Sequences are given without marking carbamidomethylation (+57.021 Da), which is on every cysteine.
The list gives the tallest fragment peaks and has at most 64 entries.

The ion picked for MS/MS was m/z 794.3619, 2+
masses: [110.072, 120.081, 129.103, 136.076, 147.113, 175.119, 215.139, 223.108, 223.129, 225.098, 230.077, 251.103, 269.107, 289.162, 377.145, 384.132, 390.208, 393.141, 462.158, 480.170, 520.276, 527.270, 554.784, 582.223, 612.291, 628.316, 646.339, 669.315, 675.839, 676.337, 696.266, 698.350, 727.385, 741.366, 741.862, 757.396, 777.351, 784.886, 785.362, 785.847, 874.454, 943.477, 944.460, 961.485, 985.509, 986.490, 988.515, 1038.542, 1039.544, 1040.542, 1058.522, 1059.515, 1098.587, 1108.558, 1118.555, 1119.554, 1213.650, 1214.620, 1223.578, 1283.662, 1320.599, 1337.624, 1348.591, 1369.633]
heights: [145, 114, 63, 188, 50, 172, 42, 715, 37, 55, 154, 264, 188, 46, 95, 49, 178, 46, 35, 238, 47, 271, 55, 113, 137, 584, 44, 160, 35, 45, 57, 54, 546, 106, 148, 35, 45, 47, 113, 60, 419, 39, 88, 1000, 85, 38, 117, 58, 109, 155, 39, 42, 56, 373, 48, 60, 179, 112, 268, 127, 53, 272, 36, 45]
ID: SYNDFSFVTHTNR, very high, 99%
PTMs: none
Calculated monoisotopic mass: 1586.7114 Da
Mass error: -1.3 ppm
Share of listed intensity explained: 73%
Backbone bonds with an ion: 11 of 12
Source protein: Phosphatidylserine decarboxylase proenzyme, mitochondrial (PISD, Q9UG56)
Taxon: Homo sapiens
Precursor neutral mass: 1586.709 Da
Ion assignments:
110.072  immonium H
120.081  immonium F
136.076  immonium Y
175.119  y1
223.108  a2
230.077  internal ND
251.103  b2
289.162  y2
377.145  internal NDF
390.208  y3
393.141  internal YND
462.158  b4-18
480.170  b4
527.270  y4
554.784  y9^2
612.291  y10^2
628.316  y5
669.315  y11^2
696.266  b6-18
727.385  y6
785.362  p-18^2
785.847  p-17^2
874.454  y7
943.477  y8-18
944.460  y8-17
961.485  y8
1108.558  y9
1223.578  y10
1320.599  y11-17
1337.624  y11

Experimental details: The sample was sourced from Homo sapiens. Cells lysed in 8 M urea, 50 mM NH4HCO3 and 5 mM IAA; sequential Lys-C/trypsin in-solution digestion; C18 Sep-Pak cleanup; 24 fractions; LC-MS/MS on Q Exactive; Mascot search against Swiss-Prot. Experimental condition: run type: fraction series; strain: Hep3B; material: cells; health: hepatocellular carcinoma; method: Q Exactive, data-dependent LC-MS/MS; fraction: fraction 7. Fragment ions were generated by HCD.